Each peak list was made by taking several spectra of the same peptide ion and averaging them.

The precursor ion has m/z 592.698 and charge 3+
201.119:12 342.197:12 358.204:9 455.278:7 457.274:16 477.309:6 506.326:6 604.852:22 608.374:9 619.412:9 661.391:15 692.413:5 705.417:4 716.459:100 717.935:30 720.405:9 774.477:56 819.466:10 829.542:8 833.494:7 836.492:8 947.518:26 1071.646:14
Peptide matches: {"DLLLLHNQIPLFVIK": "99%"}
Formula: C86H142N20O20 | Theoretical neutral mass: 1775.0709 Da | Intensity explained: 91% | Bonds covered: 10 of 14 | Residues whose order the peaks leave open: D1-L2, F12-K15
Labelled peaks:
506.326 y4
619.412 y5
716.459 y6
829.542 y7
1071.646 y9
604.852 y10²⁺
661.391 y11²⁺
717.935 y12²⁺
774.477 y13²⁺
342.197 b3
455.278 b4
705.417 b6
819.466 b7
947.518 b8
201.119 a2
358.204 int(PLF)
457.274 int(PLFV)
477.309 int(LLLH)

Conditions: The origin of the sample is Zea mays. The experiment used CID for fragmentation.